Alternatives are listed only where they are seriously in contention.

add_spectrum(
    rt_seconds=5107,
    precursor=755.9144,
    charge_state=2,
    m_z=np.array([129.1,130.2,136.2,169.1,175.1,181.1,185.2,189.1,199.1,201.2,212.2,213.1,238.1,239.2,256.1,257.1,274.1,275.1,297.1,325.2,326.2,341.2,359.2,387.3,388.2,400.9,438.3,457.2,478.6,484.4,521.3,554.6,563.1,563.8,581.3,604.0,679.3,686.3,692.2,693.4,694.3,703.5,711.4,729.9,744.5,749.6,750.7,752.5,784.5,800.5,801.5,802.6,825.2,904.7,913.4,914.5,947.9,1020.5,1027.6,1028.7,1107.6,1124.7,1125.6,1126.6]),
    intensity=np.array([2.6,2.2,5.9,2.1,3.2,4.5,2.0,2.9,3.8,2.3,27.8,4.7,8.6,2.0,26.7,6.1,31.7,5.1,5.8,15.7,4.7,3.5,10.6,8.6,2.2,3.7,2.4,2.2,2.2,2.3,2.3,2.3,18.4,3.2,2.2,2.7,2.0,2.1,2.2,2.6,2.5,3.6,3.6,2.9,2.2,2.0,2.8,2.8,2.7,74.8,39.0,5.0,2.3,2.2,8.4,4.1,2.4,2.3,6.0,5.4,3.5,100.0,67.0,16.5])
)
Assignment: [Acetyl]-SSGLPNIPVQTISR
ID confidence: 0.80
Measured neutral mass: 1509.814 Da
Explained peaks: 175.1 y1, 189.1 a2, 199.1 b2-H2O, 256.1 b3-H2O, 274.1 b3, 359.2 a4, 387.3 b4, 388.2 b4 isotope, 400.9 y7²⁺, 484.4 b5, 563.1 y10²⁺, 581.3 b6-NH3, 686.3 y6-NH3, 693.4 b7-H2O, 703.5 y6, 711.4 b7, 800.5 y7, 801.5 y7 isotope, 913.4 y8, 914.5 y8 isotope, 1027.6 y9, 1107.6 y10-NH3, 1124.7 y10, 1125.6 y10 isotope

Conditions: Species in the dataset: Homo sapiens and Mus musculus. Sample conditions: extract: in-gel tryptic digest. Proteins were subjected to digestion with trypsin. The peptide ions were fragmented by HCD; the mass spectrometer was Orbitrap Fusion Lumos. The fragment scans are low resolution (about ±0.5 m/z).